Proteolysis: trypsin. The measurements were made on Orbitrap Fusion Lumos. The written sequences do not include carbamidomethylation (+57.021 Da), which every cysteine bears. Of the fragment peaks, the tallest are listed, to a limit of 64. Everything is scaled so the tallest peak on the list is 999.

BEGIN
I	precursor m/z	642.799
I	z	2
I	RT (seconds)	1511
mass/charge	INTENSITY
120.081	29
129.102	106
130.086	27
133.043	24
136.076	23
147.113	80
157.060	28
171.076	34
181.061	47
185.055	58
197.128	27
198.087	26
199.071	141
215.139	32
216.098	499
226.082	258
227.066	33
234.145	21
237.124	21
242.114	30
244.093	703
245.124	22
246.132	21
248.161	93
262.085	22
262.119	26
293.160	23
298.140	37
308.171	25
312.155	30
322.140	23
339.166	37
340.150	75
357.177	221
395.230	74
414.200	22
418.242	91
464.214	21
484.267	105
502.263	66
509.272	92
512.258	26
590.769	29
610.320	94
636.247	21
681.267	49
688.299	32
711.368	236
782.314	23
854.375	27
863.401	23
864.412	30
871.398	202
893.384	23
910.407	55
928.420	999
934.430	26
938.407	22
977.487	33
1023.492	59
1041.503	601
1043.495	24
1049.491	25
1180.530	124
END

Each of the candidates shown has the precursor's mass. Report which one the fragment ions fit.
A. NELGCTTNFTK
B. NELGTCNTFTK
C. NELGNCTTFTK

A
Matched ions (b and y): 12 for A, 10 for B and 9 for C.

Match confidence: firm, 99%
Peak labels: y1 (147.113); y2 (248.161); y3 (395.230); y4 (509.272); y5 (610.320); y6 (711.368); y7 (871.398); y8 (928.420); y9 (1041.503); b2 (244.093); b3 (357.177); b4 (414.200); y1-H2O (129.102); y1-NH3 (130.086); y7-NH3 (854.375); y8-H2O (910.407); y9-H2O (1023.492); b2-H2O (226.082); b2-NH3 (227.066); b3-H2O (339.166); b3-NH3 (340.150); a2 (216.098); int. CT (262.085); int. NF (262.119); int. TTNF (464.214); imm F (120.081); imm C(cam) (133.043)